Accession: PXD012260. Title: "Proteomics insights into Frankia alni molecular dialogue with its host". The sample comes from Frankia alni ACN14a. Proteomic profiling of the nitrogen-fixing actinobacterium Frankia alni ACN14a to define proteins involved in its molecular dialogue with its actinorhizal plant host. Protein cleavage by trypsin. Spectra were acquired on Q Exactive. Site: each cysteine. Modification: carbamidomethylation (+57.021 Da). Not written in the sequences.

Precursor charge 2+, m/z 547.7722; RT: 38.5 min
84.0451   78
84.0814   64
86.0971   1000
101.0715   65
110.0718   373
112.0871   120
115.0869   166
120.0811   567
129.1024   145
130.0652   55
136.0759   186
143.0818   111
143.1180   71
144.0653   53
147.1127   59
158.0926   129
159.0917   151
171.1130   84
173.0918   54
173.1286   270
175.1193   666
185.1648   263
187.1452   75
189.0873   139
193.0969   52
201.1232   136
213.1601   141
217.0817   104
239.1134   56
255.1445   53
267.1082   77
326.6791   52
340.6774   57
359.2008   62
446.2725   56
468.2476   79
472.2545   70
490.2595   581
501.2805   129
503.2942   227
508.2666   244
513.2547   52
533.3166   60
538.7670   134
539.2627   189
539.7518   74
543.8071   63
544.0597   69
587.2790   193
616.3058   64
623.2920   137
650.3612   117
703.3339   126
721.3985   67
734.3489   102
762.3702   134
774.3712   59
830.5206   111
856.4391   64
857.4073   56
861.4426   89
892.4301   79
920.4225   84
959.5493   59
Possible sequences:
* DTVRDFWR - 99%
Formula: C49H71N15O14
Calculated monoisotopic mass: 1093.5305 Da
Precursor mass error: -0.6 ppm
Cleavages seen: 6 of 7
From protein: Isoamylase (iam, Q0RNW9)
Residues: 433-440
Taxon: Frankia alni
Order not shown by the fragments: V3-R4
Labelled peaks: 175.1193 y1 | 508.2666 y3 | 623.2920 y4 | 490.2595 y7^2 | 217.0817 b2 | 472.2545 b4 | 587.2790 b5 | 734.3489 b6 | 920.4225 b7 | 158.0926 y1-17 | 762.3702 y5-17 | 861.4426 y6-17 | 189.0873 a2 | 892.4301 a7 | 538.7670 p-18^2 | 539.2627 p-17^2 | 112.0871 immonium R-17 | 120.0811 immonium F | 159.0917 immonium W